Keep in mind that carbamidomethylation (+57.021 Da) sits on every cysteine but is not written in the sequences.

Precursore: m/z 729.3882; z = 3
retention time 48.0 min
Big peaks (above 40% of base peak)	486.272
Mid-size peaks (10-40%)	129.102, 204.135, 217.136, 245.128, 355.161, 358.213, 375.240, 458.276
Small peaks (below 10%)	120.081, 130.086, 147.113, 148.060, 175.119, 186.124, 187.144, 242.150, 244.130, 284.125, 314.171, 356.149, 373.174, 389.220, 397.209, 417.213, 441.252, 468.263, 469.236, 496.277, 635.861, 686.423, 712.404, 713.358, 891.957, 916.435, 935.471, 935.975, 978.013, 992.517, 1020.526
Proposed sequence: TITVDRDDGVRPGVTAESLGK 90%
Modified residues: none
Chemical formula: C91H156N28O34
Theoretical neutral mass: 2185.1339 Da
Mass error: +4.1 ppm
Bond coverage: 6 of 20
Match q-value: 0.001
Residues the ladder does not order: T1-T3, V4-D8, G9-E17
Interpreted peaks: 129.102 (y(1)-H2O), 130.086 (y(1)-NH3), 147.113 (y(1)), 186.124 (y(2)-H2O), 187.144 (a(2)), 204.135 (y(2)), 635.861 (y(13)++), 891.957 (b(17)++), 916.435 (b(8)), 935.471 (b(18)++), 935.975 (y(18)++), 1020.526 (b(20)++)

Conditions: The analysed material came from Sporothrix sp. Enzyme used for proteolysis: trypsin. These are HCD spectra acquired on Orbitrap Exploris 480.